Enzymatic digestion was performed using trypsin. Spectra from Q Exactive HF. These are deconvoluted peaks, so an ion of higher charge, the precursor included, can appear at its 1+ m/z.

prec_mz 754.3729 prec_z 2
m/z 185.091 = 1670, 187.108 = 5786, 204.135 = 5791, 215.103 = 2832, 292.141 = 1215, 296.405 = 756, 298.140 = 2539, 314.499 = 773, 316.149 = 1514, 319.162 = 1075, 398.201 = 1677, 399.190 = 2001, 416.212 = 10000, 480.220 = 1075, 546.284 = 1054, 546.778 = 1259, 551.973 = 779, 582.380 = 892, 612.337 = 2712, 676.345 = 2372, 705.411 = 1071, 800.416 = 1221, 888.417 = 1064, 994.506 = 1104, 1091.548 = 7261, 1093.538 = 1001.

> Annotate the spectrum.
y2 +GK	204.135
y3 +D	319.162
y4 +P	416.212
y6 +PV	612.337
y8 +ST	800.416
y10 +GH	994.506
y11 +P	1091.548
y11^2	546.284
b2 +DV	215.103
b3 +T	316.149
b11^2	546.778
y4-18	398.201
b3-18	298.140
b4-18	399.190
a2	187.108
int. PGH	292.141
int. PGHST	480.220

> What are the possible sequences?
DVTTPGHSTPVPDGK (prob. 99%)

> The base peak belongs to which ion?
m/z 416.212 is y4: the last 4 residues (PDGK), charge 1+.

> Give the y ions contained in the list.
y2, y3, y4, y6, y8, y10 and y11.

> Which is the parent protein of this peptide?
Mediator of RNA polymerase II transcription subunit 13-like (MED13L, Q71F56), residues 755 to 769.